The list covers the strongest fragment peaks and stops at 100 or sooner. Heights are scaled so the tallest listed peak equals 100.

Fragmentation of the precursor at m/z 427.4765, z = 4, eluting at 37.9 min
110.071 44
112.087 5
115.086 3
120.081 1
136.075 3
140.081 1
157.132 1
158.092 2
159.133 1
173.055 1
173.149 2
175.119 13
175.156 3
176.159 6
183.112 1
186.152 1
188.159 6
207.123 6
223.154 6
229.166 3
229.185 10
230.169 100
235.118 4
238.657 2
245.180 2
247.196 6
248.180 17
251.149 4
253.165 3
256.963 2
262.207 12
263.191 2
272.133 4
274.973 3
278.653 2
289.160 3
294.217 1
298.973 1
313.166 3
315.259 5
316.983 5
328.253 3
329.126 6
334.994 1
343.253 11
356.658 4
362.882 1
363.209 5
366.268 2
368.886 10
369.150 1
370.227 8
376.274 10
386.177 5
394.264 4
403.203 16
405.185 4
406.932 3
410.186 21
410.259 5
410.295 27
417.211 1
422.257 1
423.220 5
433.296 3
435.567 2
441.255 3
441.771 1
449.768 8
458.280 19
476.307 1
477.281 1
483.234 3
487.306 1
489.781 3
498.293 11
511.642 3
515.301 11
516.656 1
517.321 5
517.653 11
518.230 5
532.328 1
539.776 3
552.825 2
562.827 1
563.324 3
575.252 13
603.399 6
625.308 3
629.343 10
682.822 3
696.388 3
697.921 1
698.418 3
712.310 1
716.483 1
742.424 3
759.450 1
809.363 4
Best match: (tmt)-LN(deam)GNLRPHGDNNR
Estimated probability: 99%
Also possible: -
Modifications: a TMT 6/10/11-plex tag on the N-terminus and deamidation on N2; Chemical formula: C67[13C]4H116N25[15N]O23; Calculated monoisotopic mass: 1705.8811 Da; Intensity explained: 53%; Cleavages seen: 12 of 12; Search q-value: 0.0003; Protein match: Transcriptional repressor p66-beta (Gatad2b, Q8VHR5); Observed mass: 1705.877 Da; Order taken from the database: none
Fragment annotation:
* 110.07 = immonium H
* 112.09 = immonium R-NH3
* 158.09 = y1-NH3
* 175.12 = y1
* 230.17 = intact tag
* 272.13 = y2-NH3
* 289.16 = y2
* 315.26 = a1
* 343.25 = b1
* 356.66 = y6(2+)
* 386.18 = y3-NH3
* 403.20 = y3
* 405.19 = y7(2+)
* 417.21 = y11(3+)
* 423.22 = parent-NH3(4+)
* 435.57 = b10(3+)
* 441.26 = b2-NH3
* 449.77 = b6(2+)
* 458.28 = b2
* 483.23 = y8(2+)
* 487.31 = a3
* 489.78 = b7-NH3(2+)
* 498.29 = b7(2+)
* 515.30 = b3
* 518.23 = y4
* 539.78 = y9(2+)
* 575.25 = y5
* 625.31 = y11(2+)
* 629.34 = b4
* 682.82 = y12(2+)
* 712.31 = y6
* 742.42 = b5
* 809.36 = y7

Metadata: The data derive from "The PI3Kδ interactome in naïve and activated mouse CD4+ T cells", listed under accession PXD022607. In terms of species, the sample is from Mus musculus. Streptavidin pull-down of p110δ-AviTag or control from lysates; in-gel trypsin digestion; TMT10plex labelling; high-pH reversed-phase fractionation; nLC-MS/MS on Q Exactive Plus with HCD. The sample: material: CD4+ T cell blasts; extract: streptavidin affinity purification; mixed: p110δ-AviTag vs control pull-down, unstimulated vs TCR-stimulated. Digestion: trypsin. The spectra come from Q Exactive Plus, and fragmentation was by HCD.